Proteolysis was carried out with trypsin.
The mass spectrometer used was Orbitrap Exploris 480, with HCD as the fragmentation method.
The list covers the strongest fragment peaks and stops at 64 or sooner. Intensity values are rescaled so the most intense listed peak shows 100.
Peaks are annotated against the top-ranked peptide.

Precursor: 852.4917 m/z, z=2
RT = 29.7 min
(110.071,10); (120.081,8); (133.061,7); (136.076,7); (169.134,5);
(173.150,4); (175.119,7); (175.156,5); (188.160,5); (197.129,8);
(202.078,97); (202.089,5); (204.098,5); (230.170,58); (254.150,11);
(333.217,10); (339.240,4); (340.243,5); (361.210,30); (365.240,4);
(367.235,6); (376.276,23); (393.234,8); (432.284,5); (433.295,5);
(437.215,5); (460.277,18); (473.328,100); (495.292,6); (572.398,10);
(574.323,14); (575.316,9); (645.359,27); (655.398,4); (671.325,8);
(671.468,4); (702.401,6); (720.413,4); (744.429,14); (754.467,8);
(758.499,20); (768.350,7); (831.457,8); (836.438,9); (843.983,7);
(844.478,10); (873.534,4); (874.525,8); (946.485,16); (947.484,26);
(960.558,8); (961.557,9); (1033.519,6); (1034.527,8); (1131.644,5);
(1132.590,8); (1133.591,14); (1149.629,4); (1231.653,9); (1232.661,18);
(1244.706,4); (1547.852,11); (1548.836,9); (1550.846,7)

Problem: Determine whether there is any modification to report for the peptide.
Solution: Yes, list a TMT 6/10/11-plex tag on the N-terminus, deamidation on N7 and a TMT 6/10/11-plex tag on K12.

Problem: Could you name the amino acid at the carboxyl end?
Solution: K, lysine.

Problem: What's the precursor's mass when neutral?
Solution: Using (m/z − 1.00728) × 2, the mass is 1702.969 Da.

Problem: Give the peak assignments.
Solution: 376.276 -> y(1) +K(+229.16), 473.328 -> y(2) +P, 572.398 -> y(3) +V, 671.468 -> y(4) +V, 758.499 -> y(5) +S, 873.534 -> y(6) +N(+0.98), 960.558 -> y(7) +S, 1244.706 -> y(10) +NAV, 361.210 -> b(1) +(+229.16)-M, 460.277 -> b(2) +V, 574.323 -> b(3) +N, 645.359 -> b(4) +A, 744.429 -> b(5) +V, 831.457 -> b(6) +S, 946.485 -> b(7) +N(+0.98), 1033.519 -> b(8) +S, 1132.590 -> b(9) +V, 1231.653 -> b(10) +V, 333.217 -> a(1), 432.284 -> a(2), 843.983 -> parent-NH3^2+, 169.134 -> int VP-CO, 197.129 -> int VP, 230.170 -> whole tag, 844.478 -> parent-NH3^2+ iso1, 961.557 -> y(7) iso1

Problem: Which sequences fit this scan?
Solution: (+229.16)-MVNAVSN(+0.98)SVVPK(+229.16) (prob. 99%)